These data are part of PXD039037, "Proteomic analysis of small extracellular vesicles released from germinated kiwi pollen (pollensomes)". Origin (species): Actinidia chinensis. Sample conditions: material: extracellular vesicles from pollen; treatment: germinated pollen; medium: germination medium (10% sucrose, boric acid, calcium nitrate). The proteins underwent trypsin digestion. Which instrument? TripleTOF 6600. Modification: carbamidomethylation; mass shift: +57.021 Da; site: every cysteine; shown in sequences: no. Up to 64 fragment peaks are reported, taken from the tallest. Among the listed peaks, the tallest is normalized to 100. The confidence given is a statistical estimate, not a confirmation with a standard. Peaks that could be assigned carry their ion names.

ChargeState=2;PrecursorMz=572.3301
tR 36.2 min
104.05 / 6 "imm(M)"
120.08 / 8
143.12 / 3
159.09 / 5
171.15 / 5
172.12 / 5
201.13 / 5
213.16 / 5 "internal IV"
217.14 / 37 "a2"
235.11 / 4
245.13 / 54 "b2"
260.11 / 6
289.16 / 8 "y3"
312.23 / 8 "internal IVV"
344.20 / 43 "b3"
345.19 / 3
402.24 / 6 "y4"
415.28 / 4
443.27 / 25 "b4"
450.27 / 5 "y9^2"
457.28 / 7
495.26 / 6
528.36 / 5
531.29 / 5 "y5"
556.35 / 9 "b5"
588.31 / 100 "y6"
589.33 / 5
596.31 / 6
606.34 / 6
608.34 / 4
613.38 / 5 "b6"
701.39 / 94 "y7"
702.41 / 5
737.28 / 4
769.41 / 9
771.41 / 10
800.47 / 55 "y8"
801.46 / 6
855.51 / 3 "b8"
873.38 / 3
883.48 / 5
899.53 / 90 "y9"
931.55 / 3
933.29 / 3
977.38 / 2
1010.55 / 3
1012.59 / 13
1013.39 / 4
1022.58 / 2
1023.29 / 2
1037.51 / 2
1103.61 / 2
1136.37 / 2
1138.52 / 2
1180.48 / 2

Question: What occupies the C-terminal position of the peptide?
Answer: Arginine, R.

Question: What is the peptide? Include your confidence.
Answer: MIVVLGELGGR - 99%

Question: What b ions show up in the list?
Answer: b2, b3, b4, b5, b6 and b8.

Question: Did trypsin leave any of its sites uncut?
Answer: Missed cleavages: none.

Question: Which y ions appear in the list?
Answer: y3, y4, y5, y6, y7, y8 and y9.

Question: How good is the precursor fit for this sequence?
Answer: -2.2 ppm, based on a calculated m/z of 572.3314.